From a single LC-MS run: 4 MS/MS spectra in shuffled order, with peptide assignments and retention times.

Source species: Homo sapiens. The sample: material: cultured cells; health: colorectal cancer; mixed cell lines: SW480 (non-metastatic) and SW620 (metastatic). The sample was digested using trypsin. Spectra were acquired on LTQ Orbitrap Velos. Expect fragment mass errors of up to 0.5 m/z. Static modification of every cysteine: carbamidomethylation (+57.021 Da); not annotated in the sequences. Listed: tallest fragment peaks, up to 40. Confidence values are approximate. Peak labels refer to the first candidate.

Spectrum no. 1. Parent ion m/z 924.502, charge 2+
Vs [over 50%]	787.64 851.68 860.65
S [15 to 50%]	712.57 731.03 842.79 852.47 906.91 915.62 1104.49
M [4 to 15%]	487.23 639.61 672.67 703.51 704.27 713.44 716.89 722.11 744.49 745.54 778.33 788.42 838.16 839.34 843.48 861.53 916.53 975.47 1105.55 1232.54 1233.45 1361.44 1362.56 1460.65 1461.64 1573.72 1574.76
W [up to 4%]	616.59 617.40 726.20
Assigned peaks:
487.23  y4
744.49  y6
712.57  y11++
975.47  b8
1104.49  b9
1232.54  b10
1361.44  b11
1460.65  b12
731.03  b12++
1573.72  b13
787.64  b13++
851.68  b14++
703.51  y11-H2O++
915.62  precursor-H2O++
745.54  y6 isotope
1105.55  b9 isotope
1233.45  b10 isotope
1362.56  b11 isotope
1461.64  b12 isotope
1574.76  b13 isotope
Candidate: [Gln->pyro-Glu]-QLAEKREHEKEVLQK
Assignment confidence: near certain
RT: 16.6 min

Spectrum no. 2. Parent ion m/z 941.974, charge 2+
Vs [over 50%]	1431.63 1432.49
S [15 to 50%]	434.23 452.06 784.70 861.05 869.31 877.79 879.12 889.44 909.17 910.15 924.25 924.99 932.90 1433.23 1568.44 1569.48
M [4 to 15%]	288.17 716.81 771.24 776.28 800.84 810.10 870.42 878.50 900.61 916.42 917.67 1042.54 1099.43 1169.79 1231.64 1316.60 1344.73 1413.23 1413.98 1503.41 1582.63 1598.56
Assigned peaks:
452.06  y4
1099.43  y11
771.24  y15++
1598.56  y16
877.79  y17++
1316.60  b13
1431.63  b14
1568.44  b15
784.70  b15++
434.23  y4-H2O
1042.54  a11
869.31  b17++ or y17-H2O++
924.25  b9-H2O or y9-NH3
932.90  precursor-H2O++
1432.49  b14 isotope
1569.48  b15 isotope
Candidate: KRGPSEETGGAVFDHPAK
Assignment confidence: near certain
RT: 17.1 min

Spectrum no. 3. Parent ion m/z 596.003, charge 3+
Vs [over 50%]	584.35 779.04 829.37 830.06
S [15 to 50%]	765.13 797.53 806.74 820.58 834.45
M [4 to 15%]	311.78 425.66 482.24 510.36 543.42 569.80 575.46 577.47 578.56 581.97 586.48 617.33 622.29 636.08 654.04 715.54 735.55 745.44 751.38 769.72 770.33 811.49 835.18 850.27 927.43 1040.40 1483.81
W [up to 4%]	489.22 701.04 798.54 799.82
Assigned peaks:
622.29  y4
311.78  y4++
425.66  y6++
482.24  y7++
654.04  y10++
735.55  y11++
779.04  y12++
829.37  y13++
1483.81  b12
806.74  b13++
820.58  y13-H2O++
575.46  b5-H2O
797.53  b13-H2O++
Candidate: KTSYLTELIDRYKR
Assignment confidence: near certain
RT: 53.2 min

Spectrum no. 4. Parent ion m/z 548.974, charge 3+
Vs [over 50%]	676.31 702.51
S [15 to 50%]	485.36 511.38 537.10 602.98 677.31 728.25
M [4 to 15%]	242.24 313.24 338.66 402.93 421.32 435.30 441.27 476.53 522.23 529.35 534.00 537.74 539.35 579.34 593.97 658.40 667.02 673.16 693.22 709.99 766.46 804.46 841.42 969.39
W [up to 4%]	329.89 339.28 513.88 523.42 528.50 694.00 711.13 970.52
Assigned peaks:
435.30  y3
522.23  y4
579.34  y5
676.31  y6
338.66  y6++
804.46  y7
402.93  y7++
602.98  y11++
667.02  y12++
702.51  y13++
766.46  y14++
511.38  y14+++
242.24  b2
313.24  b3
441.27  b4
841.42  b8
421.32  b8++
969.39  b9
485.36  b9++
534.00  b10++
593.97  y11-H2O++
476.53  b9-H2O++
677.31  y6 isotope
970.52  b9 isotope
Candidate: IKAKPTSDKPGSPYR
Assignment confidence: near certain
RT: 8.7 min